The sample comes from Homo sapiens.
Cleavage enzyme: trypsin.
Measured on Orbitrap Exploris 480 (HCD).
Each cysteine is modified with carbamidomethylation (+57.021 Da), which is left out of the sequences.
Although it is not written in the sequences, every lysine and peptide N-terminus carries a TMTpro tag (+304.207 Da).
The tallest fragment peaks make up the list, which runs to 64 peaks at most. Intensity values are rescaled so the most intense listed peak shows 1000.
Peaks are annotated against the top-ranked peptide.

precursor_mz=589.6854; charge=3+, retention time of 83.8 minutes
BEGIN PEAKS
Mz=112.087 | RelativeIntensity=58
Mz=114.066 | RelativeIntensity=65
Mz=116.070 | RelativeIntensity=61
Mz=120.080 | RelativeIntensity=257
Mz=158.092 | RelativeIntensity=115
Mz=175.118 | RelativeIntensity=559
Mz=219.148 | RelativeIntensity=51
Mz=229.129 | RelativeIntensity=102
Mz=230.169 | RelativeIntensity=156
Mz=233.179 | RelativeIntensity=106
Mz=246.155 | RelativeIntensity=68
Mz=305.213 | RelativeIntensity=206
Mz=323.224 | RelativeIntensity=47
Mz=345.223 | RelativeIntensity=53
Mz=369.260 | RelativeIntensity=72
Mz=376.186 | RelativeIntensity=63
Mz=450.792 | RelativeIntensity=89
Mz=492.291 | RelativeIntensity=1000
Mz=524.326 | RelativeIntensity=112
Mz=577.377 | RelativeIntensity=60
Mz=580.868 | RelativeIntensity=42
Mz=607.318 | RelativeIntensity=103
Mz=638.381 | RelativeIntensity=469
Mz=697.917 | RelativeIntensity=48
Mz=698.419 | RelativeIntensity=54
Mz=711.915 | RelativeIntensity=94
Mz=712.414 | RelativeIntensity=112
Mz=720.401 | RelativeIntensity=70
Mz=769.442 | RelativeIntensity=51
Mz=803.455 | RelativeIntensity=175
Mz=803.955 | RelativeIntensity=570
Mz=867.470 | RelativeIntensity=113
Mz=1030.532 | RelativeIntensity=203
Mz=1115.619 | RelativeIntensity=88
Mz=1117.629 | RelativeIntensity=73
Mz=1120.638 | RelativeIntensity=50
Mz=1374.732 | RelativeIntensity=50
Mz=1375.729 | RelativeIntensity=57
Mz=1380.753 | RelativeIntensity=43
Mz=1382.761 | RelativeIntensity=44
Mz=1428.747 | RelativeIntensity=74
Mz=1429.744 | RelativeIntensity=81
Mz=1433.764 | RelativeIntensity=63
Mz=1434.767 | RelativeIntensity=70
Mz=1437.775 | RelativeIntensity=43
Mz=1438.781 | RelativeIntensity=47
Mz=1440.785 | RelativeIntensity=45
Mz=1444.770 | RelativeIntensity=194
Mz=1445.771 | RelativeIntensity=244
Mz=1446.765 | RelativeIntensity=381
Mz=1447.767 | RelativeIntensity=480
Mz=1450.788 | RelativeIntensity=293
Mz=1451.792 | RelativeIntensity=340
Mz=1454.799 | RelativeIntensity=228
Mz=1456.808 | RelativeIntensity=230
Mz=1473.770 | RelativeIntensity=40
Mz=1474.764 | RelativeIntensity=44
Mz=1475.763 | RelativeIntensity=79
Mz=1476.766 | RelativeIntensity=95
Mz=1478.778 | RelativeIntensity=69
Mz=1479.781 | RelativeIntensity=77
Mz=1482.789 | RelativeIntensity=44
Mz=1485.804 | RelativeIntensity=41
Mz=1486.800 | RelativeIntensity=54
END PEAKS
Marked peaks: 112.087 is R-NH3 immonium, 120.080 is F immonium, 158.092 is y1-NH3, 175.118 is y1, 229.129 is y2-NH3, 246.155 is y2, 305.213 is whole tag, 345.223 is y3, 369.260 is b1++, 376.186 is int(FID), 450.792 is b2++, 492.291 is y4, 524.326 is b3++, 580.868 is b4++, 607.318 is y5, 638.381 is b5++, 711.915 is b6++, 712.414 is b6++ M+1, 720.401 is y6, 867.470 is y7, 1030.532 is y8
Best candidate: KYFIDFVAR
Confidence in the match: 99%
Modified residues: only the fixed ones; Calculated monoisotopic mass: 1766.0376 Da; Matched intensity: 43%; Backbone bonds with an ion: 8 of 8; Protein match: Kininogen-1 (KNG1, P01042); Order not fixed by the main ion series: none